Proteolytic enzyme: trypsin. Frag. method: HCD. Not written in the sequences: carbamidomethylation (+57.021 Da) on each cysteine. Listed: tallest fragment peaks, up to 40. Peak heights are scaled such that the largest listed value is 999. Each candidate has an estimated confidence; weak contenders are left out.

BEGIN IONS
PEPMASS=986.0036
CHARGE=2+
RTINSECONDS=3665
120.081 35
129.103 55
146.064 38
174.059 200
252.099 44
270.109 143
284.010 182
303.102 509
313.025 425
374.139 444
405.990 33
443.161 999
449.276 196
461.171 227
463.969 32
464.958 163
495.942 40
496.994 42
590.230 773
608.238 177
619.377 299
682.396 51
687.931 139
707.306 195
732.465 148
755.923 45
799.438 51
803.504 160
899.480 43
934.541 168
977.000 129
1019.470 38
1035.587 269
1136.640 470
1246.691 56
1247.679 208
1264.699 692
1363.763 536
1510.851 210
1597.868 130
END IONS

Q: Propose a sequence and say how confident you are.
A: [Acetyl]-MEASFVQTTMALGLSSKK - 0.99

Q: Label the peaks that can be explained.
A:
120.081	immonium F
129.103	y1-H2O
146.064	a1
174.059	b1
303.102	b2
374.139	b3
443.161	b4-H2O
449.276	y4
461.171	b4
590.230	b5-H2O
608.238	b5
619.377	y6
682.396	y13^2
707.306	b6
732.465	y7
755.923	y14^2
799.438	y15^2
803.504	y8
899.480	y17^2
934.541	y9
977.000	parent-H2O^2
1019.470	b9-H2O
1035.587	y10
1136.640	y11
1246.691	y12-H2O
1247.679	y12-NH3
1264.699	y12
1363.763	y13
1510.851	y14
1597.868	y15

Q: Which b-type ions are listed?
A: b1, b2, b3, b4, b5 and b6.

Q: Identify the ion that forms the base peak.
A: m/z 443.161, ion b4-H2O, the first 4 residues (MEAS), charge 1+ after loss of water.

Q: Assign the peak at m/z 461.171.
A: The ion observed at m/z 461.171 is b4. It represents the first 4 residues (MEAS), charge 1+.